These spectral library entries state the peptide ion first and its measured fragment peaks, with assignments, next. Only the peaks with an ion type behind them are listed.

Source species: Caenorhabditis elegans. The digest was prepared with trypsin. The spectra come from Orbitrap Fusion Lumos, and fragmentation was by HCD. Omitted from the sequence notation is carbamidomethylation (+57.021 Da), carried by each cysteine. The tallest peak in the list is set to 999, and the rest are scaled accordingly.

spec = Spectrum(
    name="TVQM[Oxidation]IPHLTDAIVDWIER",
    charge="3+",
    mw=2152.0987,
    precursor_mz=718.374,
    mz=np.array([159.0928, 173.1291, 175.1196, 201.1245, 228.1357, 235.1198, 276.1016, 603.3295, 635.3120, 734.3904, 782.9132, 817.4257, 913.4655, 930.4936, 936.4928, 968.4938, 1001.5416, 1116.5682, 1217.6185, 1223.6099, 1330.7012, 1564.8048]),
    intensity=np.array([101, 999, 224, 266, 95, 198, 83, 469, 106, 111, 335, 470, 115, 187, 474, 574, 187, 276, 475, 154, 226, 339]),
    ion=["imm W", "a2", "y1", "b2", "VQ internal", "PH internal", "QM[Oxidation] internal", "y4", "PHLTDA internal", "y12++", "y13++", "y6", "y7-NH3", "y7", "b8", "y16-NH3++", "y8", "y9", "y10", "b11", "y11", "y13"]
)
Reliability: 0.99

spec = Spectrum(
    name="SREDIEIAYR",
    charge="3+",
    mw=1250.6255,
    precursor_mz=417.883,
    mz=np.array([136.0758, 157.1336, 158.0928, 175.1193, 185.1291, 207.1138, 227.1138, 235.1090, 244.1401, 321.1570, 338.1839, 392.1916, 409.2214, 488.2120, 522.3059, 601.2972, 633.3353, 651.3475, 702.3450, 730.3387]),
    intensity=np.array([133, 108, 52, 274, 52, 81, 63, 46, 51, 127, 204, 45, 554, 999, 488, 247, 132, 170, 126, 415]),
    ion=["imm Y", "IA-CO internal", "y1-NH3", "y1", "IA internal", "AY-CO internal", "b2-NH3", "AY internal", "b2", "y2-NH3", "y2", "y3-NH3", "y3", "b4", "y4", "b5", "y5-H2O", "y5", "a6", "b6"]
)
Reliability: 0.99

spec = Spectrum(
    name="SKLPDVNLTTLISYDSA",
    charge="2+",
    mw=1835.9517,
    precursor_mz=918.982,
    mz=np.array([136.0758, 177.0874, 203.0664, 216.1351, 223.1082, 251.1033, 274.1036, 279.1001, 292.1126, 311.2098, 312.1565, 329.2206, 366.1309, 426.1991, 453.1649, 539.2821, 640.3670, 754.4197, 867.4897, 950.5328, 968.5453, 1051.5742, 1069.5878, 1164.6707, 1182.6705, 1295.7662, 1364.7955]),
    intensity=np.array([680, 739, 722, 333, 979, 783, 480, 419, 275, 367, 229, 452, 999, 341, 238, 518, 284, 292, 415, 267, 340, 408, 400, 288, 883, 887, 361]),
    ion=["imm Y", "y2", "DS internal", "b2", "SY-CO internal", "SY internal", "y3-H2O", "YD internal", "y3", "b3-H2O", "PDV internal", "b3", "SYD internal", "PDVN internal", "SYDS internal", "PDVNL internal", "b6", "b7", "b8", "b9-H2O", "b9", "b10-H2O", "b10", "b11-H2O", "b11", "b12", "b13-H2O"]
)
Reliability: 0.99

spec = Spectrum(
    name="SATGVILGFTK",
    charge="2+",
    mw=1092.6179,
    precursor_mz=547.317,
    mz=np.array([120.0812, 129.1030, 131.0820, 147.1137, 159.0771, 199.1821, 227.1764, 240.1359, 248.1618, 258.1461, 260.1272, 299.1366, 398.2070, 452.2542, 459.2795, 494.7997, 538.3089, 565.3388, 678.4232, 777.4932, 834.5118, 935.5594]),
    intensity=np.array([277, 200, 289, 170, 316, 146, 170, 113, 175, 212, 121, 167, 145, 515, 186, 163, 231, 614, 999, 308, 627, 513]),
    ion=["imm F", "y1-H2O", "a2", "y1", "b2", "IL-CO internal", "IL internal", "TGV-H2O internal", "y2", "TGV internal", "b3", "b4-H2O", "b5-H2O", "y4", "y9-H2O++", "y10-H2O++", "prec-H2O++", "y5", "y6", "y7", "y8", "y9"]
)
Reliability: 0.99